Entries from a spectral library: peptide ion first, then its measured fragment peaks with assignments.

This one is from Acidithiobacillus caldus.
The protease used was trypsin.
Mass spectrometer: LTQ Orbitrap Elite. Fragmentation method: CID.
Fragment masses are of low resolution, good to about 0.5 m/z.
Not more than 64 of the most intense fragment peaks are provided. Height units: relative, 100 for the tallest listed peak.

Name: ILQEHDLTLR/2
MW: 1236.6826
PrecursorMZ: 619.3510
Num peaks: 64
199.12 4 a2
227.10 6 b2
244.10 5
304.11 6
339.15 5
355.22 6 b3
356.08 17
357.07 4
377.81 6 y6++
389.30 7 y3
453.27 4
462.24 6
465.97 36
488.63 12
497.62 100
498.40 9
502.34 26 y4
503.40 5 y4 iso1
506.51 24 y8++
532.43 10 b9++
533.56 4
537.61 5
539.92 4
546.10 44
553.93 7
560.42 8
563.20 51 y9++
568.53 9
575.03 6
576.11 6
592.33 9
593.30 9
597.13 8
600.32 5 y5-NH3
601.45 12
602.45 9
609.57 9
610.36 25 p-H2O++
611.06 19
612.57 4
631.59 4
675.28 6
701.25 6
736.37 11 b6
741.42 6
749.72 79
750.58 13
754.47 29 y6
755.65 10 y6 iso1
762.46 8
763.40 5
803.41 18
804.47 5
833.53 5
883.48 27 y7
884.57 10 y7 iso1
923.43 10
924.46 6
930.54 9
992.54 13
993.48 4
994.54 6 y8-NH3
1011.57 18 y8
1012.71 6 y8 iso1
Probability correct: 0.99

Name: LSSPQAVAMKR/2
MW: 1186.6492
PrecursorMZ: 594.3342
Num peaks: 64
175.29 10 y1
272.13 18
313.21 10
331.22 30
357.30 14 a4
385.23 27 b4
402.20 10
429.14 10
434.28 11 y3
450.81 96 y8++
451.42 25
458.46 38
465.76 10
485.32 25 a5 or y9-H2O++
494.34 69 y9++
495.01 23
501.39 9
505.33 31 y4
506.41 9 y4 iso1
517.53 10
523.13 14
531.27 13
537.82 18 y10++
540.51 11
543.08 14
551.38 12
558.28 12
564.33 16
565.00 10
568.24 9
569.48 9
571.68 13
572.54 39
573.35 79
574.23 26
575.35 18
576.57 56
577.76 9
579.35 15
581.71 11
582.71 15
583.82 10
585.10 80 p-H2O++
586.23 100 p-NH3++
601.32 9
604.44 18 y5
618.43 10
672.35 23
673.56 15
674.66 15
675.46 25 y6
676.41 13 y6 iso1
719.18 12
749.44 21
754.71 17
759.41 12
785.52 21
786.52 12
802.59 15
803.50 11 y7
804.46 36
900.55 21 y8
930.57 10
1012.60 14
Probability correct: 0.99

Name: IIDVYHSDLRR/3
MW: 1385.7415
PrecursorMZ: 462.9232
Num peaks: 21
199.13 6 a2
222.62 6 y3++
227.12 4 b2
342.14 1
398.43 1
425.47 1
441.51 1
445.21 1
448.17 1
453.58 3
456.71 1
473.85 4 y7++
523.45 6 y8++
570.61 3
571.65 1
572.35 1
580.96 100 y9++
581.93 2
636.11 2
637.52 14 y10++
943.46 2 b8
Probability correct: 0.99